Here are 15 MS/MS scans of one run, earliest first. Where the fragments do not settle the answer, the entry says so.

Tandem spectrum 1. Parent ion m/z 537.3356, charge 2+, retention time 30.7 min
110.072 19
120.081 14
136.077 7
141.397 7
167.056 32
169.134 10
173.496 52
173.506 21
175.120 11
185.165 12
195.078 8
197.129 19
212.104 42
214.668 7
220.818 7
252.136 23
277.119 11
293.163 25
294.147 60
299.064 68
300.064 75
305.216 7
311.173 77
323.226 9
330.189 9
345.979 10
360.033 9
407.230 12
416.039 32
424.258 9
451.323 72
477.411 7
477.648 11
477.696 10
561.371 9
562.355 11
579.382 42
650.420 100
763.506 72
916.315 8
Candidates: no confident match
Neutral mass: 1072.657 Da

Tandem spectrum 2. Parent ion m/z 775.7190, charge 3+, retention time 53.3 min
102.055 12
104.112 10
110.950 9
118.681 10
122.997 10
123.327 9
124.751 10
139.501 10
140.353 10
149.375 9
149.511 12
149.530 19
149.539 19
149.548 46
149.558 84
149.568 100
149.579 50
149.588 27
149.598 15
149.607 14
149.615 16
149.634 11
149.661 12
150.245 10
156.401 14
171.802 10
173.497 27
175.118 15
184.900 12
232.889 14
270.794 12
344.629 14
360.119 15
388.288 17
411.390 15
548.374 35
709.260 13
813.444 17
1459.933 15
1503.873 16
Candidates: none found
Neutral mass: 2324.135 Da

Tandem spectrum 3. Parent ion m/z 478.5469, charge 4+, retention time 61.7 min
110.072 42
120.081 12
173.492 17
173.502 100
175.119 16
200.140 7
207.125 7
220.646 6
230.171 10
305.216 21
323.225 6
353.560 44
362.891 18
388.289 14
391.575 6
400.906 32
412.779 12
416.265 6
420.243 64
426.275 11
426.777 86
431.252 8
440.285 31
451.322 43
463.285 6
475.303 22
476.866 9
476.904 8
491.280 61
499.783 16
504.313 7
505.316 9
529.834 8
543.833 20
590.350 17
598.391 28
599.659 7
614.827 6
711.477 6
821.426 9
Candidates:
#1 [TMTpro]-DK[TMTpro]PHNIFK[TMTpro] (prob. 0.95)
Modifications: a TMTpro tag on the N-terminus, a TMTpro tag on K2 and a TMTpro tag on K8
Neutral mass: 1910.158 Da
Peak identities:
m/z 451.322: y1
m/z 598.391: y2
m/z 711.477: y3
m/z 420.243: b1
m/z 426.777: b2^2+
m/z 475.303: b3^2+
m/z 543.833: b4^2+
m/z 362.891: b4^3+
m/z 400.906: b5^3+
m/z 110.072: Imm-H
m/z 120.081: Imm-F
m/z 305.216: tag ion

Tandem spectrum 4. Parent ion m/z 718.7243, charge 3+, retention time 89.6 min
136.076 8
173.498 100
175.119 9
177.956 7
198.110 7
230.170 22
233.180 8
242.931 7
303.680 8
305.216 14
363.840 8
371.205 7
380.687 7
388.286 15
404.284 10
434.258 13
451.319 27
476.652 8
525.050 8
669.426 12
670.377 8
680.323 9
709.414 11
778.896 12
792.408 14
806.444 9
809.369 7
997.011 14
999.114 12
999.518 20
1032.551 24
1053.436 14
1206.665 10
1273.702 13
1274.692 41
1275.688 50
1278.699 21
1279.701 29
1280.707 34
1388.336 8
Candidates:
#1 [TMTpro]-EMDEEDK[TMTpro]AFK[TMTpro] (prob. 0.90)
Modifications: a TMTpro tag on the N-terminus, a TMTpro tag on K7 and a TMTpro tag on K10
Neutral mass: 2153.151 Da
Peak identities:
m/z 451.319: y1
m/z 669.426: y3
m/z 434.258: b1
m/z 680.323: b3
m/z 809.369: b4
m/z 1053.436: b6
m/z 778.896: b8^2+
m/z 305.216: tag ion

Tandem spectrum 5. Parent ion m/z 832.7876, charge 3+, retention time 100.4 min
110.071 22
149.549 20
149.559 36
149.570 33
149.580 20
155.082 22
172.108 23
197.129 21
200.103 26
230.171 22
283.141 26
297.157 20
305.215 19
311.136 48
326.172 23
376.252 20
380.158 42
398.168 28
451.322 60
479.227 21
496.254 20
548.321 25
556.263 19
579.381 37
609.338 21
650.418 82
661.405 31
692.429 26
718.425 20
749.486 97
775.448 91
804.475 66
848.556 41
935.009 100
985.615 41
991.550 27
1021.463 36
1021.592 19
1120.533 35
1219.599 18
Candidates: not identified
Neutral mass: 2495.341 Da

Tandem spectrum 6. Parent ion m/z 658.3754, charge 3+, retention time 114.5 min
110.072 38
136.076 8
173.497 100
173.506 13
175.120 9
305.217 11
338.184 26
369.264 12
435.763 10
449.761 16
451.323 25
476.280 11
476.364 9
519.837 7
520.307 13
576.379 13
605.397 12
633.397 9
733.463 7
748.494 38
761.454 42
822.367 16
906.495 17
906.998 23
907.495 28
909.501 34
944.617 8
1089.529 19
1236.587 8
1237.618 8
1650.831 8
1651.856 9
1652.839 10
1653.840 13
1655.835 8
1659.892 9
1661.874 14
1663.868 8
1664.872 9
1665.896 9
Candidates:
#1 [TMTpro]-K[TMTpro]FPGLPEEEYR (prob. 0.70)
#2 none of these (prob. 0.30)
Neutral mass: 1972.104 Da
Peak identities:
m/z 175.120: y1
m/z 338.184: y2
m/z 822.367: y6
m/z 1089.529: y9
m/z 1236.587: y10
m/z 369.264: b1^2+
m/z 519.837: b4^2+
m/z 576.379: b5^2+
m/z 136.076: Imm-Y
m/z 305.217: tag ion
Probably co-isolated: [TMTpro]-SQLQHMPVPSIK[TMTpro] [z=3] - y1 451.323, b2 520.307, b3 633.397, y4 748.494, b4 761.454, y6 944.617

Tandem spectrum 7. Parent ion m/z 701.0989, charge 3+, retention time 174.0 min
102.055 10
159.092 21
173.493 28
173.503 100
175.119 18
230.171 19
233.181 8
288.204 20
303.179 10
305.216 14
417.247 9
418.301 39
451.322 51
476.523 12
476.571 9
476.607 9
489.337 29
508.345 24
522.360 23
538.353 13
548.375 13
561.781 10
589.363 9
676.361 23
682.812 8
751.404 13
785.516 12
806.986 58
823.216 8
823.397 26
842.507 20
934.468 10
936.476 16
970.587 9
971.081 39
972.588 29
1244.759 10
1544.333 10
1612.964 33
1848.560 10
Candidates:
#1 [TMTpro]-LAPPLVIK[TMTpro]EDEIR (prob. 0.75)
#2 none of these (prob. 0.25)
Neutral mass: 2100.275 Da
Peak identities:
m/z 175.119: y1
m/z 288.204: y2
m/z 417.247: y3
m/z 1612.964: y11
m/z 806.986: y11^2+
m/z 842.507: y12^2+
m/z 418.301: b1
m/z 489.337: b2
m/z 785.516: b9^2+
m/z 102.055: Imm-E
m/z 305.216: tag ion

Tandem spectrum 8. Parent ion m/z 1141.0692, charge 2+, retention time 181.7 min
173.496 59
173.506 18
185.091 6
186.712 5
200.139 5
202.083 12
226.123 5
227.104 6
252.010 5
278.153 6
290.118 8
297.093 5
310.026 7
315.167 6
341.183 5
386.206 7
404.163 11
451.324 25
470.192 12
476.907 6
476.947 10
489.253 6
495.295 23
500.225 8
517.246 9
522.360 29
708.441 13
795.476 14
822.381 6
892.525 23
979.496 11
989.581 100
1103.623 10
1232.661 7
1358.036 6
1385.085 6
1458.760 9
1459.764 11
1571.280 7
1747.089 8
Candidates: unidentified
Neutral mass: 2280.124 Da

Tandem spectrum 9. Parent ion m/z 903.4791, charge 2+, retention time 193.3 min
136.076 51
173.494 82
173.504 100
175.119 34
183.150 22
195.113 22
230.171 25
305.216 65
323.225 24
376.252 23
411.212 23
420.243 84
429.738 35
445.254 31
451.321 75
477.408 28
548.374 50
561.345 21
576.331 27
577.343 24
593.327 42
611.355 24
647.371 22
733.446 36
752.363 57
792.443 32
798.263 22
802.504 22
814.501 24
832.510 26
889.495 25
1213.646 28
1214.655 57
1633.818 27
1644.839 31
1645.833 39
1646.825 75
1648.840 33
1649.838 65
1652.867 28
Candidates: unassigned
Neutral mass: 1804.944 Da

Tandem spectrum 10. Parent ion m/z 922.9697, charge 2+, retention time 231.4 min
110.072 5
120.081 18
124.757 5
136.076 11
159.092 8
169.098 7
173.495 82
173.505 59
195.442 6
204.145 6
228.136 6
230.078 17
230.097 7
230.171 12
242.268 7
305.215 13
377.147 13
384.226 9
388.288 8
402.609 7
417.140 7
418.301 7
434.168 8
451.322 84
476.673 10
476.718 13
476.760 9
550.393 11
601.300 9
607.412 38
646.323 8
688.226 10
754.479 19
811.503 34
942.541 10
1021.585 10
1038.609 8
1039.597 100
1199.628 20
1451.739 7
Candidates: no peptide assigned
Neutral mass: 1843.925 Da

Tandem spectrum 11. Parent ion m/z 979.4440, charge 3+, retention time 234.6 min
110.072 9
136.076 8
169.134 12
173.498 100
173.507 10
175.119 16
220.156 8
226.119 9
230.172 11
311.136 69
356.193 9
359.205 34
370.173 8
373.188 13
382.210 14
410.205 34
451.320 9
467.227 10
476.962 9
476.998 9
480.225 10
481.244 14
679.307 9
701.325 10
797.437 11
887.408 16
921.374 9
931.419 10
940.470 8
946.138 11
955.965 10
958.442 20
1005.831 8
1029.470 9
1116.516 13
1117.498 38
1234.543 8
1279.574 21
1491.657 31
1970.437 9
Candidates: no peptide assigned
Neutral mass: 2935.310 Da

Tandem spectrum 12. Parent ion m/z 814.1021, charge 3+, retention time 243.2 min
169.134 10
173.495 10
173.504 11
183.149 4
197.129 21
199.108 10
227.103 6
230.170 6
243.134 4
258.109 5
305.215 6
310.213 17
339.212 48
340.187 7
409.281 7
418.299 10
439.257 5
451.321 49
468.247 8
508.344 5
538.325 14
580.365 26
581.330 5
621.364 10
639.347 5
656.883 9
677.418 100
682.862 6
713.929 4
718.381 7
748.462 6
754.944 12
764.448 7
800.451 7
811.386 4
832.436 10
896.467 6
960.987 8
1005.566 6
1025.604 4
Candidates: no peptide assigned
Neutral mass: 2439.284 Da

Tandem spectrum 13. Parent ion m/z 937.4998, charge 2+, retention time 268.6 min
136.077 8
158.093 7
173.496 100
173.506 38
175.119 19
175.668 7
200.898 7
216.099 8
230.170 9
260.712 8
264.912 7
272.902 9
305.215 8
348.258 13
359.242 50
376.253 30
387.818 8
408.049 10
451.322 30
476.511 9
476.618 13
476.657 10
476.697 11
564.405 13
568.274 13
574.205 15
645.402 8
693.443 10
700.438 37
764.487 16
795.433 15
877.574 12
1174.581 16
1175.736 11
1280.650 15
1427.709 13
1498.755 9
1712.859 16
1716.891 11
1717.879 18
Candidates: unassigned
Neutral mass: 1872.985 Da

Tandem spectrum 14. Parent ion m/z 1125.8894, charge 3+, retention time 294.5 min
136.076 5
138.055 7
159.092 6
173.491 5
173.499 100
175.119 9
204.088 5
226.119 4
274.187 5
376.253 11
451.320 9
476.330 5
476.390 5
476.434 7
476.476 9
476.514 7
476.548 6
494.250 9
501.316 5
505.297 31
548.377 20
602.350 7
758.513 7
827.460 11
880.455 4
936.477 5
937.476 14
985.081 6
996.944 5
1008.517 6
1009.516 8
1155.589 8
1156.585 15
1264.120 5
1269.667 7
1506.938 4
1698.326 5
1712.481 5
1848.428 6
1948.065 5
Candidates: no confident match
Neutral mass: 3374.646 Da

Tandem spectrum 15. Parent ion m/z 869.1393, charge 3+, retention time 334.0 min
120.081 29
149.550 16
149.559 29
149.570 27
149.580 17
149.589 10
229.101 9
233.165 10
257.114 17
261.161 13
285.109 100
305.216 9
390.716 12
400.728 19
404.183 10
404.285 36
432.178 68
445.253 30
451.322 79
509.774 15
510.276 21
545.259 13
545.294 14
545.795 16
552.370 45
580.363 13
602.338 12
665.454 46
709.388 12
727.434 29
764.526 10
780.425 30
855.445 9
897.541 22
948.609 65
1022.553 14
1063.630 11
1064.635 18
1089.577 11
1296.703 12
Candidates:
#1 [TMTpro]-ERDALEAVFRFWSGGEK[TMTpro] (prob. 0.90)
Modifications: a TMTpro tag on the N-terminus and a TMTpro tag on K17
Neutral mass: 2604.396 Da
Peak identities:
m/z 451.322: y1
m/z 580.363: y2
m/z 709.388: y9^2+
m/z 445.253: b5^2+
m/z 509.774: b6^2+
m/z 1089.577: b7
m/z 545.294: b7^2+
m/z 120.081: Imm-F
m/z 545.795: b7^2+ iso1

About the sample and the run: Sample: Mus musculus. For digestion, trypsin was used. Instrument used: Orbitrap Fusion. Fragmentation used: HCD.